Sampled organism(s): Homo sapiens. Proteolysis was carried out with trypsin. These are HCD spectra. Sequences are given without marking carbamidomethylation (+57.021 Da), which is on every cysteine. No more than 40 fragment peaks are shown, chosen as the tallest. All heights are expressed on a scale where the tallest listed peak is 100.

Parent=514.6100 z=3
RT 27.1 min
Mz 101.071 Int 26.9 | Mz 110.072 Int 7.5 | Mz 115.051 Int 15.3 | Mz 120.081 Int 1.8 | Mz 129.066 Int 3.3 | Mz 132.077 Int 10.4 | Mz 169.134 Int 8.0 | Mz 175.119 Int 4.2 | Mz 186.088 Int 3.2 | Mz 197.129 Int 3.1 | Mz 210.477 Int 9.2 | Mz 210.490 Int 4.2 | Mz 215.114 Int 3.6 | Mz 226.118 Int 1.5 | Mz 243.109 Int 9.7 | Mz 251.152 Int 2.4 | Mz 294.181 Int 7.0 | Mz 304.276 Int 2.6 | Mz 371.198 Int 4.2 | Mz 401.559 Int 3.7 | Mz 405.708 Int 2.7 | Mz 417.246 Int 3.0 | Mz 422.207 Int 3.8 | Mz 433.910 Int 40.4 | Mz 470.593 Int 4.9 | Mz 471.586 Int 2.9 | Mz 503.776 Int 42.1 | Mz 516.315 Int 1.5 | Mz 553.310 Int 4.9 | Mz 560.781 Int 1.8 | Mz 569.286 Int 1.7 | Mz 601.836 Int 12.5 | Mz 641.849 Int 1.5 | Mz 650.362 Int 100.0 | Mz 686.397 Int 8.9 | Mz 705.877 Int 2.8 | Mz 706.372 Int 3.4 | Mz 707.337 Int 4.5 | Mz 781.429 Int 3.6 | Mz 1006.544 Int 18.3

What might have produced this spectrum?
GGQPPVPQQHVLER [99%]

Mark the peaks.
650.36 = y11++ | 503.78 = y8++ | 433.91 = y11+++ | 101.07 = imm. Q | 1006.54 = y8+ | 115.05 = b2+ | 601.84 = y10++ | 243.11 = b3+ | 169.13 = int PV-CO | 110.07 = imm. H | 294.18 = int PPV | 553.31 = y9++ | 175.12 = y1+ | 215.11 = a3+ | 781.43 = y6+ | 186.09 = int GQ | 197.13 = int PV | 417.25 = y3+ | 705.88 = y12-NH3++ | 226.12 = int QP | 641.85 = y11-NH3++ | 516.32 = y4+